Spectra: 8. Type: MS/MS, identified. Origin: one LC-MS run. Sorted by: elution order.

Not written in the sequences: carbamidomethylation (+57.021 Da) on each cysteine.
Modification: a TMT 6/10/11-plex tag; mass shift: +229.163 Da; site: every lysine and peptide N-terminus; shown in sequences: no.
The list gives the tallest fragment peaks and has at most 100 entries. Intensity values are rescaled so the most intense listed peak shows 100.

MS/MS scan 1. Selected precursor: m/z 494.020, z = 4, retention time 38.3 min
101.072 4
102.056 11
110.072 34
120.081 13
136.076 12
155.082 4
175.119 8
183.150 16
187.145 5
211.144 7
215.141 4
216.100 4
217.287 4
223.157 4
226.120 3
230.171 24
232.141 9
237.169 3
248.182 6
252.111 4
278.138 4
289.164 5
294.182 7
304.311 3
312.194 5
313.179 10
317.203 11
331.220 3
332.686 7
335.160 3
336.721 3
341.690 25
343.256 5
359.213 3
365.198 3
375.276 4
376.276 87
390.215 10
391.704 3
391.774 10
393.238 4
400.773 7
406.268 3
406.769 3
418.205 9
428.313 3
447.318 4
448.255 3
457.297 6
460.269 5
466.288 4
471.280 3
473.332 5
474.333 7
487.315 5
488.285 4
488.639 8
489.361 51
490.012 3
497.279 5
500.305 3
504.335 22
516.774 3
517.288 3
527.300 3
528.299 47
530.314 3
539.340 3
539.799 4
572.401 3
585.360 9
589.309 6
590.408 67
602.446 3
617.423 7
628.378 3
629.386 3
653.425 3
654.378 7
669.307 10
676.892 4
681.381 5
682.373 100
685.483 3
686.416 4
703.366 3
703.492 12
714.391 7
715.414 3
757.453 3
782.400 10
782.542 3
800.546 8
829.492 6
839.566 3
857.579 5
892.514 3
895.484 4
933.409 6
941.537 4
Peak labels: y1 +R (175.119), y2 +N (289.164), y3 +E (418.205), y4(2+) +H (278.138), y6 +GG (669.307), y6(2+) (335.160), y7 +L (782.400), y7(2+) (391.704), y8 +I (895.484), y9(2+) +H (516.774), b1 +L (343.256), b2 +N (457.297), b3 +Q (585.360), b4 +E (714.391), b6 +LN (941.537), b7(2+) +H (539.799), b10(2+) +ILG (681.381), immonium Q (101.072), immonium E (102.056), immonium H (110.072), tag ion (230.171)
Sequences that fit:
- LNQELNHILGGHENR 90%
Theoretical neutral mass: 1972.0442 Da
Probable co-eluting peptide: SPGGPGPLTLK (3+, m/z 494.64): y1 (376.276), b3 (471.280), y2 (489.361), b4 (528.299), y3 (590.408), b6 (682.373), y4 (703.492), y5 (800.546), b8 (892.514)

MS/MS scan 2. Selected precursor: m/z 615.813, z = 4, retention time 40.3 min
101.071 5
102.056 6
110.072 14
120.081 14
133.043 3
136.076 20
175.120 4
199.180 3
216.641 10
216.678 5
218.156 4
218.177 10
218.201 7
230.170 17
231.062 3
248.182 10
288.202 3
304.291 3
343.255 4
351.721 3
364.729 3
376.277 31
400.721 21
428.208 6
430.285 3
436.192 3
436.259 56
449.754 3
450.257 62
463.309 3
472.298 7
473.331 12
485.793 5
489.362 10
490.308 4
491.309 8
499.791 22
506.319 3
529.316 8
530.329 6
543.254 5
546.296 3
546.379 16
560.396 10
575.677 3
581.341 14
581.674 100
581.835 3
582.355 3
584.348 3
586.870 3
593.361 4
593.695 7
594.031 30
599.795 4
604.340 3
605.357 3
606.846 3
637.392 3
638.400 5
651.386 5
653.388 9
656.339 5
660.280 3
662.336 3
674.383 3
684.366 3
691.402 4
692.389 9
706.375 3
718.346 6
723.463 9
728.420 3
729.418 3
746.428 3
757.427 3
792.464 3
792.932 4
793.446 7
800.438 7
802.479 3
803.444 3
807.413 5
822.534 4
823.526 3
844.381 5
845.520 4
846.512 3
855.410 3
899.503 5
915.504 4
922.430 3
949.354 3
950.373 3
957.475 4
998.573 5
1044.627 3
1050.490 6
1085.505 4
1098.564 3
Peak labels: y1 +R (175.120), y5 (546.296), y7 +GD (718.346), y8 +H (855.410), y8(2+) (428.208), y10 +TE (1085.505), y10(2+) (543.254), y11(2+) +I (599.795), y12(2+) +L (656.339), b1 +I (343.255), b2 +E (472.298), b3 +G (529.316), b4 +Y (692.389), b5 +D (807.413), b6 +D (922.430), b7 +Q (1050.490), b4-18 (674.383), immonium Q (101.071), immonium E (102.056), immonium H (110.072), immonium Y (136.076), tag ion (230.170)
Sequences that fit:
- IEGYDDQVLITEHGDLGNSR 90%
Theoretical neutral mass: 2459.2131 Da

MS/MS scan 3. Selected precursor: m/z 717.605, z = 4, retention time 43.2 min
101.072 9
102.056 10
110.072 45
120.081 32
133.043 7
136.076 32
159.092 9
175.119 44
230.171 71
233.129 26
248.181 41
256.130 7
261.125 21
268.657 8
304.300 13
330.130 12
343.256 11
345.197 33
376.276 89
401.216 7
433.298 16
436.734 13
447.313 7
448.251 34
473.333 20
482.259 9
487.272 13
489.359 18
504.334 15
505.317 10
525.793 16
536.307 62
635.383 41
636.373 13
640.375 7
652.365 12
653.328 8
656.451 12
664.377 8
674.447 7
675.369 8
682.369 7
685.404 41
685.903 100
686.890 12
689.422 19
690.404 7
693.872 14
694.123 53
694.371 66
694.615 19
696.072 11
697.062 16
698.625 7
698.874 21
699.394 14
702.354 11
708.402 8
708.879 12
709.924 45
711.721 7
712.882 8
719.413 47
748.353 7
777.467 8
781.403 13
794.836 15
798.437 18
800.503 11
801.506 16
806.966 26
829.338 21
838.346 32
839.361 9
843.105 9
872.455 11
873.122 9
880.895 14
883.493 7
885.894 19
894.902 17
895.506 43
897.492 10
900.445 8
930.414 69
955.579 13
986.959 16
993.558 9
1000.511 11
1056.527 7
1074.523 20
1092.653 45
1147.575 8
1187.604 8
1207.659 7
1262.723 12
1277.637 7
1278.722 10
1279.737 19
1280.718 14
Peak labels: y1 +K (376.276), y2 +C (536.307), y2(2+) (268.657), y3 +V (635.383), y4 +Y (798.437), y5 +P (895.506), y5(2+) (448.251), y9 (1279.737), y9(2+) (640.375), b6 (748.353), b12(2+) (794.836), b13(2+) +S (838.346), b14(2+) +I (894.902), b15(2+) +A (930.414), b16(2+) +L (986.959), y4-17 (781.403), y9-17 (1262.723), b13-18(2+) (829.338), b14-18(2+) (885.894), immonium Q (101.072), immonium E (102.056), immonium H (110.072), immonium C(cam) (133.043), immonium Y (136.076), immonium W (159.092), tag ion (230.171)
Sequences that fit:
- TESSGGWQNHDCSIALPYVCK 99%
Theoretical neutral mass: 2866.3784 Da | Protein match: C-type mannose receptor 2 (Mrc2, Q4TU93)

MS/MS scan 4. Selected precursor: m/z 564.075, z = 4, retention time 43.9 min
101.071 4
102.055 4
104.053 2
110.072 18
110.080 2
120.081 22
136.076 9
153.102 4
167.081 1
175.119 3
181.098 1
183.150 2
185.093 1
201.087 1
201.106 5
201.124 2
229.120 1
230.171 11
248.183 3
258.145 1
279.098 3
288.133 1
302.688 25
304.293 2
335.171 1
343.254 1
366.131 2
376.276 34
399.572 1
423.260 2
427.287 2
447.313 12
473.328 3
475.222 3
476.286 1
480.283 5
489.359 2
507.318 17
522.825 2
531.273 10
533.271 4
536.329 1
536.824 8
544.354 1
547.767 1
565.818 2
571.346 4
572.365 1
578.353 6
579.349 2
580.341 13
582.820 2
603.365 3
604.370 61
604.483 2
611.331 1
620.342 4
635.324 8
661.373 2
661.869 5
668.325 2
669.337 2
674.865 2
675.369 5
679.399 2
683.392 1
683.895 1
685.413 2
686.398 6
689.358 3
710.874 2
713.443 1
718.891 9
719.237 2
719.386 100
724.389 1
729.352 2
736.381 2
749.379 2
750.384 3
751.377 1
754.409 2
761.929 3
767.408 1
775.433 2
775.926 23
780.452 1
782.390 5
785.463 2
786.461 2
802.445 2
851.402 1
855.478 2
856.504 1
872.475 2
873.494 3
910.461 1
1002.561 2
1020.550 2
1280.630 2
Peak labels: y1 +K (376.276), y2 +M (507.318), y3 +P (604.370), y3(2+) (302.688), b3(2+) +EKE (423.260), b4(2+) +N (480.283), b5(2+) +L (536.824), b6(2+) +S (580.341), b7(2+) +Y (661.869), b8(2+) +D (719.386), b9(2+) +L (775.926), b8-17(2+) (710.874), b9-17(2+) (767.408), int(LS) (201.124), int(DL) (229.120), int(YD) (279.098), int(SYD) (366.131), immonium E (102.055), immonium M (104.053), immonium Y (136.076), tag ion (230.171)
Sequences that fit:
- EKENLSYDLVPMK 99%
Theoretical neutral mass: 2252.2695 Da | Protein match: Heat shock protein 105 kDa (Hsph1, Q66HA8)

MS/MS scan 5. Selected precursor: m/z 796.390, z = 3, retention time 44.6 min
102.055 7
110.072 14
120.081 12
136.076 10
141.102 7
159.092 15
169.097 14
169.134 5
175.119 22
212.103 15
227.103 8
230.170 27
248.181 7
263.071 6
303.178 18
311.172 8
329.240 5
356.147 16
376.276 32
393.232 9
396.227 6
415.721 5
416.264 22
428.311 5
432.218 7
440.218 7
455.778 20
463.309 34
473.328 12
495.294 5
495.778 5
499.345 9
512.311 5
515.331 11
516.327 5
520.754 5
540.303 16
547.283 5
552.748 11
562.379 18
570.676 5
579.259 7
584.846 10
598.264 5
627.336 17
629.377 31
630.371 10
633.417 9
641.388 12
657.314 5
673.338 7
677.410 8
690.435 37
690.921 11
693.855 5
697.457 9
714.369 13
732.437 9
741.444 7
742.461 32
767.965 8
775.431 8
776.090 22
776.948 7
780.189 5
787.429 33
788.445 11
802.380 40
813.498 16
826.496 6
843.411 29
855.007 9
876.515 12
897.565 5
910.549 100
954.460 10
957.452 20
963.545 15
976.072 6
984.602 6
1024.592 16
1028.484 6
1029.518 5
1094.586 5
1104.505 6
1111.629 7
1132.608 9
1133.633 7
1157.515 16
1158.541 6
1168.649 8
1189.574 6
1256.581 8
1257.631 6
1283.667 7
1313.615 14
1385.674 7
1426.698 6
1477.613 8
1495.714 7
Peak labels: y1 +R (175.119), y2 +Q (303.178), y3 +L (416.264), y4 +V (515.331), y5 +N (629.377), y6 +L (742.461), y7 +A (813.498), y8 +P (910.549), y8(2+) (455.778), y9 +N (1024.592), y10 +S (1111.629), y11 +G (1168.649), y12 +D (1283.667), b1 +Y (393.232), b2 +F (540.303), b3 +S (627.336), b4 +S (714.369), b5 +E (843.411), b6 +N (957.452), b11 (1477.613), a2 (512.311), int(NPAL) (396.227), int(PALNV) (495.294), immonium E (102.055), immonium F (120.081), immonium Y (136.076), tag ion (230.170)
Sequences that fit:
- YFSSENM[Oxidation]DGSNPALNVLQR 99%
Theoretical neutral mass: 2386.1426 Da | Protein match: E3 ubiquitin-protein ligase TRIP12 (Trip12, F1LP64)

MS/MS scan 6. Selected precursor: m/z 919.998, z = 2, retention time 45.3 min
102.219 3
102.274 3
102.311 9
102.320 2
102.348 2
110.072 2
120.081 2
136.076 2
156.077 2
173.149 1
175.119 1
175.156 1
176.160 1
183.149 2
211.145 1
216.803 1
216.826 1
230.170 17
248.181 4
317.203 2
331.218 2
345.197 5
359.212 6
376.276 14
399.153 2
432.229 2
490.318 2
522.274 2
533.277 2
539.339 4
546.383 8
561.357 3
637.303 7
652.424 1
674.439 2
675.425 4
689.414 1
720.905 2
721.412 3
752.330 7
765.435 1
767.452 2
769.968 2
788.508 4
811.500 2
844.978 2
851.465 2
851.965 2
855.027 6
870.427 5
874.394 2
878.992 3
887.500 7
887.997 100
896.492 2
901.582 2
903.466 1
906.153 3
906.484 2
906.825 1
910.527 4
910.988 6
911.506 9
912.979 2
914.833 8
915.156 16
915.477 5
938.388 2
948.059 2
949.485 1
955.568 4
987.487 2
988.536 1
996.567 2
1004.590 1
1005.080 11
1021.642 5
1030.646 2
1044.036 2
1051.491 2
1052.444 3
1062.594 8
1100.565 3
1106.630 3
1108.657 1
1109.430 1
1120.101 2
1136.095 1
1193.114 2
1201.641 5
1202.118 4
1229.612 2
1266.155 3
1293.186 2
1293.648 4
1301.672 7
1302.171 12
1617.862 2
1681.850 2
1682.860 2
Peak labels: y1 +K (376.276), y3 +GL (546.383), y4 +E (675.425), y5 +L (788.508), y7 +EI (1030.646), b1 +D (345.197), b2 +S (432.229), b3 +T (533.277), b7 (1051.491), b6-64 (874.394), b7-64 (987.487), b8-64 (1100.565), b9-64 (1229.612), a1 (317.203), parent-64(2+) (887.997), parent-18(2+) (910.988), tag ion (230.170)
Sequences that fit:
- DSTM[Oxidation]EEILEGLK 90%
Theoretical neutral mass: 1837.9749 Da
Probable co-eluting peptide: EYDDNGEGITIFRPLHLANK (3+, m/z 920.83): y2 (490.318), b2 (522.274), y3 (561.357), b3 (637.303), y4 (674.439), b4 (752.330), y5 (811.500), y7 (1021.642), b7 (1052.444)

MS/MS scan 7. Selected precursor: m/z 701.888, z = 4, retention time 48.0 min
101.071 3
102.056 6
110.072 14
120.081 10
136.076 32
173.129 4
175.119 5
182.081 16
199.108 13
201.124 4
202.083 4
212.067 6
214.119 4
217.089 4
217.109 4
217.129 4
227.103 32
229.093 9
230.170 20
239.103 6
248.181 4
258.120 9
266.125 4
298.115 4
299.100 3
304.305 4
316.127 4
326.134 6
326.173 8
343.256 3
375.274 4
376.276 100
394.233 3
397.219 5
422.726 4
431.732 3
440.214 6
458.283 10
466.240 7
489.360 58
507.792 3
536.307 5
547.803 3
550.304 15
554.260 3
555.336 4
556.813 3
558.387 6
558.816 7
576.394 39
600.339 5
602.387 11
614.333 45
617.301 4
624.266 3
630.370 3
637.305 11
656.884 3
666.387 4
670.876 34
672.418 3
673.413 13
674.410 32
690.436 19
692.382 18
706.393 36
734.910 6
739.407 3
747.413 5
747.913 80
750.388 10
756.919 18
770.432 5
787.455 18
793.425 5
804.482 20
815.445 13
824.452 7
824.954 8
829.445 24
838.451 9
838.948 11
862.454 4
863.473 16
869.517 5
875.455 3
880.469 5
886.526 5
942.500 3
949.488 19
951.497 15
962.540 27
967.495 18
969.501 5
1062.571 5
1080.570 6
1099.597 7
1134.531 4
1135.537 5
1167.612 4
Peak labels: y1 +K (376.276), y2 +I (489.360), y3 +S (576.394), y4 +N (690.436), y5 +N (804.482), b3 +EYD (637.305), b4 +L (750.388), b5 +I (863.473), b6 +V (962.540), b7 +H (1099.597), b7(2+) (550.304), b8(2+) +Q (614.333), b9(2+) +L (670.876), b10(2+) +A (706.393), b11(2+) +T (756.919), b12(2+) +Y (838.451), b14(2+) +PE (951.497), y3-18 (558.387), y4-17 (673.413), y5-17 (787.455), y5-17(2+) (394.233), y6-17 (886.526), y7-18(2+) (507.792), y8-17(2+) (556.813), b11-18(2+) (747.913), b12-18(2+) (829.445), b14-18(2+) (942.500), int(SI-28) (173.129), int(PE-28) (199.108), int(SI) (201.124), int(NS) (202.083), int(VN) (214.119), int(PE) (227.103), int(NN) (229.093), int(HQ) (266.125), int(NNS-18) (298.115), int(NNS) (316.127), int(PEV) (326.173), int(PEVN) (440.214), int(PEVNN) (554.260), immonium Q (101.071), immonium E (102.056), immonium H (110.072), immonium Y (136.076), tag ion (230.170), b12(2+) 13C (838.948)
Sequences that fit:
- EYDLIVHQLATYPEVNNSIK 99%
Theoretical neutral mass: 2803.5162 Da

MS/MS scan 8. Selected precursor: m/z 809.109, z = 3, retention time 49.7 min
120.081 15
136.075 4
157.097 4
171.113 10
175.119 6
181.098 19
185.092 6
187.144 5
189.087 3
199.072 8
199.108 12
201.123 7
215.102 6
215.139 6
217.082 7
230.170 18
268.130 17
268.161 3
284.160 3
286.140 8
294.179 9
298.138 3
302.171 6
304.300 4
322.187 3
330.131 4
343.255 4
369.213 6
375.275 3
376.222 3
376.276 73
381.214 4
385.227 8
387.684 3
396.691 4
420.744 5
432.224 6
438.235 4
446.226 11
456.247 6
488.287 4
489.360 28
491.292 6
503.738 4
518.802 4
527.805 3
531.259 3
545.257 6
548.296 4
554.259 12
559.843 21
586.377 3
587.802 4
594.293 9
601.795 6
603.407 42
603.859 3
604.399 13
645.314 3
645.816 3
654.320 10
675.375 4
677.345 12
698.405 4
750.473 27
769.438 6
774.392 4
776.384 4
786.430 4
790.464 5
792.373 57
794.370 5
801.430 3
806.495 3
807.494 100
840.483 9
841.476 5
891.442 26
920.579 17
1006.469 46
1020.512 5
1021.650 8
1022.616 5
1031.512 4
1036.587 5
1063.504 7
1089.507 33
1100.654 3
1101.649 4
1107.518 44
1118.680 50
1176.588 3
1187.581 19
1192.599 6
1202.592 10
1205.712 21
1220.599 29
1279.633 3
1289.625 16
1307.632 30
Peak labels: y1 +K (376.276), y2 +I (489.360), y3 +N (603.407), y4 +F (750.473), y5 +G (807.494), y6 +L (920.579), y8 +PT (1118.680), y8(2+) (559.843), y9 +S (1205.712), b4 (677.345), b5 +D (792.373), b6 +V (891.442), b7 +D (1006.469), b8 +T (1107.518), b9 +I (1220.599), b10 +S (1307.632), y3-17 (586.377), y5-17 (790.464), y8-17 (1101.649), b8-18 (1089.507), b9-18 (1202.592), b10-18 (1289.625), a9 (1192.599), a10 (1279.633), int(SP-28) (157.097), int(LG) (171.113), int(PT-18) (181.098), int(SP) (185.092), int(TI-28) (187.144), int(DT-28) (189.087), int(DT-18) (199.072), int(PT) (199.108), int(IS) (201.123), int(DV) (215.102), int(TI) (215.139), int(DT) (217.082), int(SPT-18) (268.130), int(TIS-18) (284.160), int(SPT) (286.140), int(TIS) (302.171), int(DVD) (330.131), int(PTLG) (369.213), int(LGFN) (432.224), immonium F (120.081), tag ion (230.170)
Sequences that fit:
- FNGEDVDTISPTLGFNIK 99%
Theoretical neutral mass: 2424.2942 Da | Protein match: ADP-ribosylation factor-like protein 2 (Arl2, O08697)

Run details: The material is from Rattus norvegicus. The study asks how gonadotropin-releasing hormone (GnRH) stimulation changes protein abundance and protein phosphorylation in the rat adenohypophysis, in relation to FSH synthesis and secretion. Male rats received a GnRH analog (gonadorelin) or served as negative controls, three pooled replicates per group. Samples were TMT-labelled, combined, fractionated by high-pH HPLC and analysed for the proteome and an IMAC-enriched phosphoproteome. Sample conditions: material: adenohypophysis; multiplexed conditions: negative control and GnRH (gonadorelin) treated. Digest: trypsin. How were the spectra acquired? On Q Exactive HF, using HCD.